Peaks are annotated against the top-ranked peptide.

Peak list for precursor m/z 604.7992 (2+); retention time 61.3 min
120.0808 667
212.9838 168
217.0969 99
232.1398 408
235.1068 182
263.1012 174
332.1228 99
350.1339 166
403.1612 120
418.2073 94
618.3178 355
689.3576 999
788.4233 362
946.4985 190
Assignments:
689.3576,y7
120.0808,imm(F)
232.1398,y2
788.4233,y8
618.3178,y6
946.4985,y10
235.1068,a2
263.1012,b2
350.1339,b3
403.1612,b4-H2O
332.1228,b3-H2O
418.2073,y4
Proposed sequence: FDSAVASLADGR (near certain, 99%)
Modified residues: none; Formula: C51H81N15O19; Mass error: +0.4 ppm; Cleavages seen: 7 of 11; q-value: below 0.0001; Precursor neutral mass: 1207.584 Da; Residues the ladder does not order: F1-D2, S7-L8, A9-D10, G11-R12

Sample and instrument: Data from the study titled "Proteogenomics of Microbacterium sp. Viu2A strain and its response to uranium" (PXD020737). Material from Microbacterium sp. was analysed. Sample conditions: strain: Viu2A. The protease used was trypsin. The experiment used Q Exactive HF as its mass spectrometer.